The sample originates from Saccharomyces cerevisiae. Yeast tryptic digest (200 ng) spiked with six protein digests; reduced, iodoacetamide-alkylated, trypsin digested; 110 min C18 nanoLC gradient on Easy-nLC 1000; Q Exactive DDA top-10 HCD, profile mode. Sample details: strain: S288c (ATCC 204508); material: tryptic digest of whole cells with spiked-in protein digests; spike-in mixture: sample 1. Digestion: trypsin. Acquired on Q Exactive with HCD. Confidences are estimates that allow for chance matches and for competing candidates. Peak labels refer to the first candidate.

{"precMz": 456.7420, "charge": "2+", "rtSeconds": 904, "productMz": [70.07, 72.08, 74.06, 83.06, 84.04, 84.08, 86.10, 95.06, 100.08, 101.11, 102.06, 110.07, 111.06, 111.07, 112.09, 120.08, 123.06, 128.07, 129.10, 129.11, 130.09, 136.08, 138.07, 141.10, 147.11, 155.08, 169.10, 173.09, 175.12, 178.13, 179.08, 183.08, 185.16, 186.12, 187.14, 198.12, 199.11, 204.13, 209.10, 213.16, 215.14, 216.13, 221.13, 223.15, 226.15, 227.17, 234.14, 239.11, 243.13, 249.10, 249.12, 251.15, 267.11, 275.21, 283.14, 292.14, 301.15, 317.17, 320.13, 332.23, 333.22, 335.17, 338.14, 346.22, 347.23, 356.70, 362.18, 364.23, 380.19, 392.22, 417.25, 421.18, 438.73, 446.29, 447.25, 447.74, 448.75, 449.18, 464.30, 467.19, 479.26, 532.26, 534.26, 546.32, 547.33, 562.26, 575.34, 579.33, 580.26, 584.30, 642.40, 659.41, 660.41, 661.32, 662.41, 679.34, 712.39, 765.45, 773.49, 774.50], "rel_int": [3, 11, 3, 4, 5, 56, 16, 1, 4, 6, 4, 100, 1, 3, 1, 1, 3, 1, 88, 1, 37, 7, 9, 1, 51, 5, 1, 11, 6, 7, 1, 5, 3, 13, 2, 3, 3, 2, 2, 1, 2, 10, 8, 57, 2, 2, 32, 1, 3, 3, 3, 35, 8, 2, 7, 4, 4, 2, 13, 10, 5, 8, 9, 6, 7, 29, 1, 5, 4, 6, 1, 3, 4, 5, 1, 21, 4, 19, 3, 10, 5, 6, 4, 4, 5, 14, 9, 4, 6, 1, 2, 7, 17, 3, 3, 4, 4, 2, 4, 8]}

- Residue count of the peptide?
  Residues: 8.

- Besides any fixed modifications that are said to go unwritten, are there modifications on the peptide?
  No, none to report.

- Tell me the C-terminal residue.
  K, that is, lysine.

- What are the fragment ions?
  - 147.11: y1
- 234.14: y2
- 333.22: y3
- 446.29: y4
- 575.34: y5
- 712.39: y6
- 356.70: y6 2+
- 392.22: y7 2+
- 338.14: b3
- 467.19: b4
- 580.26: b5
- 679.34: b6
- 129.10: y1-H2O
- 130.09: y1-NH3
- 216.13: y2-H2O
- 215.14: y4-NH3 2+
- 183.08: b2-H2O
- 320.13: b3-H2O
- 449.18: b4-H2O
- 562.26: b5-H2O
- 661.32: b6-H2O
- 102.06: a1
- 173.09: a2
- 447.74: precursor-H2O 2+
- 185.16: internal IV-CO
- 209.10: internal AH
- 213.16: internal IV
- 239.11: internal HE-CO
- 243.13: internal EI
- 249.10: internal HE-H2O
- 267.11: internal HE
- 362.18: internal HEI-H2O
- 380.19: internal HEI
- 479.26: internal HEIV
- 72.08: imm(V)
- 84.04: imm(E-H2O)
- 84.08: imm(K-NH3)
- 86.10: imm(L/I)
- 101.11: imm(K)
- 110.07: imm(H)

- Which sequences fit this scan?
  EAHEIVSK
Match confidence: firm, 99%
Also possible: nothing close
Likely interfering peptide: HIIVDGKK [z=2] - b2 251.15, y2 275.21, y3 332.23, b3 364.23, y4 447.25, y5 546.32, y6 659.41